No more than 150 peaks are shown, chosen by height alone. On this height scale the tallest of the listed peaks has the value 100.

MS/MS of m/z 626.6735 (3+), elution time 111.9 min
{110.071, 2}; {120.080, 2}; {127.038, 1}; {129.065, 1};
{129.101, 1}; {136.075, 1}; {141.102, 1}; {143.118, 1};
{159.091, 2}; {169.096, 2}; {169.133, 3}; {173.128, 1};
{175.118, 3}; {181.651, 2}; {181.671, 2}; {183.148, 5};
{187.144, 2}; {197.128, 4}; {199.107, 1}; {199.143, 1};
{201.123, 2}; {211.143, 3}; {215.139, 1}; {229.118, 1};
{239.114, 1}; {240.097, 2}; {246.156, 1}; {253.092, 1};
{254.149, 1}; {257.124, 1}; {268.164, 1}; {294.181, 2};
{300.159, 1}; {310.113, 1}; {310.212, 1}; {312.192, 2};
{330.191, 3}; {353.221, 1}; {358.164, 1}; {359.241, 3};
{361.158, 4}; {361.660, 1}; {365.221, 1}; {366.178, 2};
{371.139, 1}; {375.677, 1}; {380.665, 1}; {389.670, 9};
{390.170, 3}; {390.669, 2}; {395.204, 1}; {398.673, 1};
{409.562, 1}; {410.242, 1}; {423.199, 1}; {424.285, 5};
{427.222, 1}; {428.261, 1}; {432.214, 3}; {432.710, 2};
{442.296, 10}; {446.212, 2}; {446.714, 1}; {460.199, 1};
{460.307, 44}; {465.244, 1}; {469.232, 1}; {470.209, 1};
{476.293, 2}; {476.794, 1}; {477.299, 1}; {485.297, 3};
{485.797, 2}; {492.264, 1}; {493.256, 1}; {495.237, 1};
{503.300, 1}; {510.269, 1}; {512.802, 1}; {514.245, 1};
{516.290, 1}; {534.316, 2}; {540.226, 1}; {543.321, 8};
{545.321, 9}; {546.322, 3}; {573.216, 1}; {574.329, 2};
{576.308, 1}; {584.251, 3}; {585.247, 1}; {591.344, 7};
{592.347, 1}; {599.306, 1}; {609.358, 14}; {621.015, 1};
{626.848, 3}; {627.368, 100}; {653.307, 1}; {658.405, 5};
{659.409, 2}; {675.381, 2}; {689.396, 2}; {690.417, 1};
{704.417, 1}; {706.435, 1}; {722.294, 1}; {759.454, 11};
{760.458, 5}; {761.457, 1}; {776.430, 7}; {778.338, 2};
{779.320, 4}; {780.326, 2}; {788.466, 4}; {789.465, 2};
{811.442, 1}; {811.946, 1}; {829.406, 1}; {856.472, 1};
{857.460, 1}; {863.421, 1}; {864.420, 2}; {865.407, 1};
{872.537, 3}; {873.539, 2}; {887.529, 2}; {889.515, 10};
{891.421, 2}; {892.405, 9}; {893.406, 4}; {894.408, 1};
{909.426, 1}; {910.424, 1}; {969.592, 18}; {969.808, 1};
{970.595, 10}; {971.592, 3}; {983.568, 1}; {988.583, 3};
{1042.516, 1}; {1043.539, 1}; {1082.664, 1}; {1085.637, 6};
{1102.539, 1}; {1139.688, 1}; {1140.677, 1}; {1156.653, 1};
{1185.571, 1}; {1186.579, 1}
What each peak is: y8 969.592 | y6 759.454 | y8 13C 970.595 | b8-17 892.405 | y4 545.321 | b7-18^2 389.670 | y6 13C 760.458 | y5 658.405 | b8-17 13C 893.406 | b7-17 779.320 | b6-18^2 361.158 | b7-18^2 13C 390.170 | y1 175.118 | y7 872.537 | y4 13C 546.322 | y3 359.241 | y8 13C2 971.592 | b5-18 584.251 | y8^2 485.297 | internal PLT-18 294.181 | y8-18^2 476.293 | b2-17 240.097 | W immonium 159.091 | H immonium 110.071 | b7-18^2 13C2 390.669 | y5 13C 659.409 | y7 13C 873.539 | b8-18^2 446.212 | b7-18 778.338 | b8-18 891.421 | b7-17 13C 780.326 | y8^2 13C 485.797 | internal PLT 312.192 | b8 909.426 | y10 1139.688 | y14^2 13C 811.946 | b6-18^2 13C 361.660 | b7^2 398.673 | b10-17 1102.539 | y6 13C2 761.457 | internal DHG 310.113 | b8-18^2 13C 446.714 | b2 257.124 | b6-17 722.294 | b3-17 371.139 | b8-17 13C2 894.408 | y7-17^2 428.261 | b2-18 239.114 | y8-18^2 13C 476.794 | internal DHGL 423.199 | y2 246.156 | y8-18^2 13C2 477.299 | b4-17 470.209 | internal GLP 268.164 | b8 13C 910.424 | y14^2 811.442 | y9 1082.664
Matches: {"QQMVDHGLPLTLWLAR": "high"}
Modified residues: none | Calculated monoisotopic mass: 1876.9982 Da | Matched intensity: 34% | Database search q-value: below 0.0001

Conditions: The sample was sourced from Mycobacterium tuberculosis H37Rv. Peptides were produced with trypsin as the protease. Mass spectrometer: Orbitrap Eclipse.